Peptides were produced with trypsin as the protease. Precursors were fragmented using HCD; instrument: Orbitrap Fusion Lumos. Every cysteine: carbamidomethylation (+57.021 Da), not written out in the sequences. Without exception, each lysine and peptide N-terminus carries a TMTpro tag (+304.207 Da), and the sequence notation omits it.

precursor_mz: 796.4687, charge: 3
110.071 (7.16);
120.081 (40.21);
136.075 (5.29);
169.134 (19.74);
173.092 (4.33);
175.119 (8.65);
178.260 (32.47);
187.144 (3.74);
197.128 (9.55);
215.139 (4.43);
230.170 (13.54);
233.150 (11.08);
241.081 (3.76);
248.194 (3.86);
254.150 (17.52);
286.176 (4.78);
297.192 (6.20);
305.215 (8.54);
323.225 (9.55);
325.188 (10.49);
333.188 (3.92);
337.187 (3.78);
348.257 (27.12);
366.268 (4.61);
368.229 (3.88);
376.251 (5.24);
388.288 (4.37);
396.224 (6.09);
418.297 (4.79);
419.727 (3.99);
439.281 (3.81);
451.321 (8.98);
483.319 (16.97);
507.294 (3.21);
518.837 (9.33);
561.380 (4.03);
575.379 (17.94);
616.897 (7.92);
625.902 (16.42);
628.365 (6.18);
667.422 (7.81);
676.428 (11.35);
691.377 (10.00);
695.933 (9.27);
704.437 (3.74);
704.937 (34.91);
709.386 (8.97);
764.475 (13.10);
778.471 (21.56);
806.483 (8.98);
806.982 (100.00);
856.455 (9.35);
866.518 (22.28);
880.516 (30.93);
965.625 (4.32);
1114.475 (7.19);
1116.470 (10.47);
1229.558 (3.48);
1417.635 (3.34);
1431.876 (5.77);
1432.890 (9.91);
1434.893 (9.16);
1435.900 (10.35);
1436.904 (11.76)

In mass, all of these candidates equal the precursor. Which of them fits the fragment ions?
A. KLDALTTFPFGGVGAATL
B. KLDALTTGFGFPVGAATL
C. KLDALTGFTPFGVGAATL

B, peptide KLDALTTGFGFPVGAATL. Matched fragment ions of the b and y series: 7 for A, 12 for B and 7 for C.

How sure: high
Peak annotations:
120.081  immonium F
169.134  int(PV-CO)
173.092  int(AT)
197.128  int(PV)
215.139  y2-H2O
233.150  y2
254.150  int(PVG)
286.176  y3-H2O
305.215  cleaved tag
325.188  int(PVGA)
396.224  int(PVGAA)
483.319  b3(2+)
518.837  b4(2+)
575.379  b5(2+)
616.897  b6-H2O(2+)
625.902  b6(2+)
628.365  y7
667.422  b7-H2O(2+)
676.428  b7(2+)
695.933  b8-H2O(2+)
704.937  b8(2+)
778.471  b9(2+)
806.982  b10(2+)
880.516  b11(2+)
965.625  b3